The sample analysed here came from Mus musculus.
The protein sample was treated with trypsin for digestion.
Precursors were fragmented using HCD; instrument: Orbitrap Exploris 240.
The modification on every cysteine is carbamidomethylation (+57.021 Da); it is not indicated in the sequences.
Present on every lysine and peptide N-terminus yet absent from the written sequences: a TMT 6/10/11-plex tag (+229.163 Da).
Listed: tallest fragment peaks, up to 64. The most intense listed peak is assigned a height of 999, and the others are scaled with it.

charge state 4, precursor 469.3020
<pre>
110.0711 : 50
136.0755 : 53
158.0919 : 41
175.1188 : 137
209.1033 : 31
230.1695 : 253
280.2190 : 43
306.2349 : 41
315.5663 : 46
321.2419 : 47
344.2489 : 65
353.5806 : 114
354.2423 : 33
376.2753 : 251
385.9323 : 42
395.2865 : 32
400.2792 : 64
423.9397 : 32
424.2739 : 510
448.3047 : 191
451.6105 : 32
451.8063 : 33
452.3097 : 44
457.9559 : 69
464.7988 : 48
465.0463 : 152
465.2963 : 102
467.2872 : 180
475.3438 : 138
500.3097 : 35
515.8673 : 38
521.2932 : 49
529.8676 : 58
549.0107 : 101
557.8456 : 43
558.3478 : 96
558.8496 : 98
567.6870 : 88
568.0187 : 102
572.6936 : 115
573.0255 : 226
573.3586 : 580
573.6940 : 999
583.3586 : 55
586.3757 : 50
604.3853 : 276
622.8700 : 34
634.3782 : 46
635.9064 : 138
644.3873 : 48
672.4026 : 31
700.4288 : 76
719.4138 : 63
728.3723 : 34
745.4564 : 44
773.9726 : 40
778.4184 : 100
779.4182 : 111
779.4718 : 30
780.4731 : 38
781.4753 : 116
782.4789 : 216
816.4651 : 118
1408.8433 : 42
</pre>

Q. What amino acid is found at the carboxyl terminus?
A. Lysine, i.e. K.

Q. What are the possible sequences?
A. KKNPDEVK
How sure: near certain, 99%

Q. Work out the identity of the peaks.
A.
mz,ion
230.1695,whole tag
315.5663,b2^3+
353.5806,b3^3+
376.2753,y1
385.9323,b4^3+
424.2739,b5^3+
464.7988,prec-18^4+
465.0463,prec-17^4+
465.2963,prec-17^4+ isotope
467.2872,b6^3+
475.3438,y2
500.3097,b7^3+
529.8676,b3^2+
586.3757,y3-18
604.3853,y3
635.9064,b5^2+
644.3873,y7^2+
700.4288,b6^2+
719.4138,y4
816.4651,y5

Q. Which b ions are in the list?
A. b2, b3, b4, b5, b6 and b7.